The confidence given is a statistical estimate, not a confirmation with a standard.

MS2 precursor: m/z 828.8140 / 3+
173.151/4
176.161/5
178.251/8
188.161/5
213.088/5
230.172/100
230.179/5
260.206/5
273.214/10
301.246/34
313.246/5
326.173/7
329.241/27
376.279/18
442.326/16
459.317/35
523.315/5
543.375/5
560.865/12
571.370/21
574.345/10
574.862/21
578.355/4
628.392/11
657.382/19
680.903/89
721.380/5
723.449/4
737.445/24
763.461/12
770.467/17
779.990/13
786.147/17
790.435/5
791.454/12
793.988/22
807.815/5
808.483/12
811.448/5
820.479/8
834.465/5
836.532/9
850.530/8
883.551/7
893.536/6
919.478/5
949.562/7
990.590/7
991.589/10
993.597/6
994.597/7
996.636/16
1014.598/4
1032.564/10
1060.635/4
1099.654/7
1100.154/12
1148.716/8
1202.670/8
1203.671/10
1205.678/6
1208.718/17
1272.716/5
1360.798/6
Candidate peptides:
#1 (+229.16)-VLEGYK(+229.16)PDLIIM(+15.99)DM(+15.99)K(+229.16), 99%
PTMs: a TMT 6/10/11-plex tag on the N-terminus, a TMT 6/10/11-plex tag on K6, oxidation on M12, oxidation on M14 and a TMT 6/10/11-plex tag on K15 | Monoisotopic mass: 2483.3988 Da | Precursor error: +8.6 ppm | Protein's organism: Desulfitobacterium hafniense | Measured neutral mass: 2483.420 Da
Marked peaks:
| m/z | ion |
|---|---|
| 376.28 | y1 |
| 523.32 | y2 |
| 329.24 | b1 |
| 442.33 | b2 |
| 571.37 | b3 |
| 628.39 | b4 |
| 791.45 | b5 |
| 1148.72 | b6 |
| 574.86 | b6++ |
| 1360.80 | b8 |
| 680.90 | b8++ |
| 737.45 | b9++ |
| 793.99 | b10++ |
| 850.53 | b11++ |
| 459.32 | y2-CH4SO |
| 574.35 | y3-CH4SO |
| 721.38 | y4-CH4SO |
| 834.47 | y5-CH4SO |
| 1060.64 | y7-CH4SO |
| 1272.72 | y9-CH4SO |
| 301.25 | a1 |
| 543.38 | a3 |
| 763.46 | a5 |
| 326.17 | int. PDL |
| 578.36 | int. GYK(+229.16) |
| 230.17 | tag ion |

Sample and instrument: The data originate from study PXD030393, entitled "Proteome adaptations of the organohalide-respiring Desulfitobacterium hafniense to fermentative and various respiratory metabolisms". The origin of the sample is Desulfitobacterium hafniense DCB-2. Digestion protease: trypsin. MS2 spectra: HCD, acquired on Orbitrap Fusion Lumos.